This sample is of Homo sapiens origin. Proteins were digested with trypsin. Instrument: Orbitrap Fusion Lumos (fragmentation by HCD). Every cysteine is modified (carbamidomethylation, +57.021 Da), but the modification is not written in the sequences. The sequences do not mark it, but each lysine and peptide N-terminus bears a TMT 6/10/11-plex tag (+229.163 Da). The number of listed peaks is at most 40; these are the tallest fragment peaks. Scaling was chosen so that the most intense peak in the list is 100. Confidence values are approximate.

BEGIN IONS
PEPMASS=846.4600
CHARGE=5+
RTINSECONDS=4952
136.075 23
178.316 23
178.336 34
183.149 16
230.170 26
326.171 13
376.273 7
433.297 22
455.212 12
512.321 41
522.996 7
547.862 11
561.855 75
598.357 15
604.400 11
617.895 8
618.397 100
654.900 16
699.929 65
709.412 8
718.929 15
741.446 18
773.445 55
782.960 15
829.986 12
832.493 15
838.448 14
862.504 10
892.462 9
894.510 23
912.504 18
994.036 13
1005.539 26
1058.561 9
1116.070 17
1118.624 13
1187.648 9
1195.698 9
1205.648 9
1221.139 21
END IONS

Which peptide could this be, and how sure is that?
KHGLEVIYM(ox)IEPIDEYCVQQLKEFEGK - near certain, 99%

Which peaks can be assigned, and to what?
imm Y at 136.075, tag ion at 230.170, int. PID at 326.171, y1 at 376.273, y2 at 433.297, int. EPID at 455.212, b5++ at 512.321, b6++ at 561.855, y6++ at 598.357, b7++ at 618.397, y7++ at 654.900, b8++ at 699.929, y4 at 709.412, y8++ at 718.929, b9++ at 773.445, y9++ at 782.960, b10++ at 829.986, y10++ at 832.493, y5 at 838.448, b11++ at 894.510, y11++ at 912.504, y12++ at 994.036, y13++ at 1058.561, y14++ at 1116.070, y6 at 1195.698, y16++ at 1221.139

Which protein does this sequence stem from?
Heat shock protein HSP 90-alpha (HSP90AA1, P07900), residues 513 to 539.